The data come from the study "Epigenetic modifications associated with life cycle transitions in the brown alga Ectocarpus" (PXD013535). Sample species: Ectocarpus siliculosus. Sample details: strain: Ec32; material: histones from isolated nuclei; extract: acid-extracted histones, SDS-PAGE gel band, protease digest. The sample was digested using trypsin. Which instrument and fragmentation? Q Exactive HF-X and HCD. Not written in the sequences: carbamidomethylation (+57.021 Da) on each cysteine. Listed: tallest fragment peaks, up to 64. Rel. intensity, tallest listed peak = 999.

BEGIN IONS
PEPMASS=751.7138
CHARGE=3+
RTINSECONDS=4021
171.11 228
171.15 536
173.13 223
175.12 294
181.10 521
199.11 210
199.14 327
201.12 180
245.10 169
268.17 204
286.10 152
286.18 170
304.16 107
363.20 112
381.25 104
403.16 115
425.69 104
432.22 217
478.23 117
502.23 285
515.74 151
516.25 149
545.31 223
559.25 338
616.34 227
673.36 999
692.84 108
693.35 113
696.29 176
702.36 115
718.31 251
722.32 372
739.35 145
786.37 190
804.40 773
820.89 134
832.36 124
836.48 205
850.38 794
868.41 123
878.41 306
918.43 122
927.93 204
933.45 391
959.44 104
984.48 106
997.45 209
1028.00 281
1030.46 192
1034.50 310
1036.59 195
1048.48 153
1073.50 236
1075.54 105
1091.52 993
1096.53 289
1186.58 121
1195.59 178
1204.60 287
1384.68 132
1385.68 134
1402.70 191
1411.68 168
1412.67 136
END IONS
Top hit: VVSLVDTQSEVVEDFKDTSR
Confidence: confident
Other candidates: none close
Mods: none
Chemical formula: C96H157N25O37
Calculated mass: 2252.1172 Da
Matched intensity: 25%
Backbone bonds with an ion: 13 of 19
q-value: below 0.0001
From protein: Clathrin light chain (CLC, D7G9H3)
Organism: Ectocarpus siliculosus
Fragment ions:
| m/z | ion |
|---|---|
| 171.15 | a2 |
| 175.12 | y1 |
| 199.14 | b2 |
| 268.17 | b3-H2O |
| 286.18 | b3 |
| 363.20 | y3 |
| 381.25 | b4-H2O |
| 478.23 | y4 |
| 820.89 | y14(2+) |
| 868.41 | y7 |
| 878.41 | y15(2+) |
| 927.93 | y16(2+) |
| 984.48 | y17(2+) |
| 997.45 | y8 |
| 1028.00 | y18(2+) |
| 1096.53 | y9 |
| 1195.59 | y10 |
| 1411.68 | y12 |
Likely co-fragmented peptide: M[Oxidation]PSAVGYQPTLGTEMGALQER [z=3] - b2 245.10, y2 304.16, y3 432.22, b5 502.23, y4 545.31, b6 559.25, y5 616.34, y6 673.36, b7 722.32, y7 804.40, b8 850.38, y8 933.45, y9 1034.50, b10 1048.48, y10 1091.52, y11 1204.60, y13 1402.70